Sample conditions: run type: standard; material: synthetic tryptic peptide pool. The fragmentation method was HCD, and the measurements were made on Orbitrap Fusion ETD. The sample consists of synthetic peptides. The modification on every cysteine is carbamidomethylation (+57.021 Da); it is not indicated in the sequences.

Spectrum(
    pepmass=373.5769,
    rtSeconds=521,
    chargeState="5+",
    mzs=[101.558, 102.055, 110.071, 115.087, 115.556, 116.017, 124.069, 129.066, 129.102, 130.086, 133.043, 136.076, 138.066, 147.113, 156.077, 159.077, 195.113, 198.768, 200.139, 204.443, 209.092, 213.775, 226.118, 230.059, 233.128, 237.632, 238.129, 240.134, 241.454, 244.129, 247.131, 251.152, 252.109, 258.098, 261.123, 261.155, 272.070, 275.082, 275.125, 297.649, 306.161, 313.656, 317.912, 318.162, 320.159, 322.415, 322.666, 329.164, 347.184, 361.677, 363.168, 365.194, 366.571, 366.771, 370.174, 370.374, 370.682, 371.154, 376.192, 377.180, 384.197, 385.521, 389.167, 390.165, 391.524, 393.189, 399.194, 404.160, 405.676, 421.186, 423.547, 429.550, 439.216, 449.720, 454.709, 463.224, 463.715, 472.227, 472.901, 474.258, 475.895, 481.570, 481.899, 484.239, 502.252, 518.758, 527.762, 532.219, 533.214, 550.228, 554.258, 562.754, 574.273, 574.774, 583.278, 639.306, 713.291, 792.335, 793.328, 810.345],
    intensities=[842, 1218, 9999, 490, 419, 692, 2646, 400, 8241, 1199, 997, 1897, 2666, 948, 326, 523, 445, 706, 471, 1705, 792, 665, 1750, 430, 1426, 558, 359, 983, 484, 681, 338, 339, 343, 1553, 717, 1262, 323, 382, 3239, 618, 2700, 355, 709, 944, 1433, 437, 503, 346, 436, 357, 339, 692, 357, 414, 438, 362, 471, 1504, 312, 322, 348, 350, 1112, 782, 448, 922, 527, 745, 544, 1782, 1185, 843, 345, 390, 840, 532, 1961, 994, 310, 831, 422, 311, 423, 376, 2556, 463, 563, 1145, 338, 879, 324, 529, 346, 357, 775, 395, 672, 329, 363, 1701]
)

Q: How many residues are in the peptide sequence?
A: Peptide length = 15 residues.

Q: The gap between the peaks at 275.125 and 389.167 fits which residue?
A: The spacing comes out at 114.042. That corresponds to asparagine (N), residue mass 114.043.

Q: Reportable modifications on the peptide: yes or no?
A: No, none to report.

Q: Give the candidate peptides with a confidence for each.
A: HHNIHTGEKPYECNK (0.99)

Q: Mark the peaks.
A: 102.06 (E immonium); 110.07 (H immonium); 129.10 (y1-H2O); 130.09 (y1-NH3); 133.04 (C(cam) immonium); 136.08 (Y immonium); 138.07 (b2 2+); 147.11 (y1); 159.08 (int TG); 213.78 (b5 3+); 233.13 (int PY-CO); 244.13 (y2-NH3); 247.13 (a2); 251.15 (int IH); 252.11 (int HN); 261.12 (int PY); 261.16 (y2); 275.08 (int CN); 275.13 (b2); 320.16 (b5 2+); 361.68 (b6-H2O 2+); 365.19 (int HNI); 370.17 (parent-NH3 5+); 370.37 (parent-NH3 5+ M+1); 370.68 (b6 2+); 371.15 (b3-H2O); 389.17 (b3); 390.17 (int PYE); 399.19 (b7 2+); 404.16 (y3-NH3); 405.68 (y6 2+); 421.19 (y3); 454.71 (b8-H2O 2+); 463.72 (b8 2+); 474.26 (a4); 481.90 (b12 3+); 484.24 (b4-H2O); 502.25 (b4); 518.76 (b9-H2O 2+); 527.76 (b9 2+); 532.22 (y4-H2O); 533.21 (y4-H2O M+1); 550.23 (y4); 562.75 (y9 2+); 639.31 (b5); 713.29 (y5); 792.34 (y6-H2O); 810.35 (y6)

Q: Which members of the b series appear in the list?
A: b2, b3, b4, b5, b6, b7, b8, b9 and b12.

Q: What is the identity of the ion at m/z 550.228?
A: The ion at m/z 550.228 is y4, corresponding to the last 4 residues (ECNK), charge 1+.

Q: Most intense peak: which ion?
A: The identity of the m/z 110.071 peak is H immonium: the immonium ion of histidine.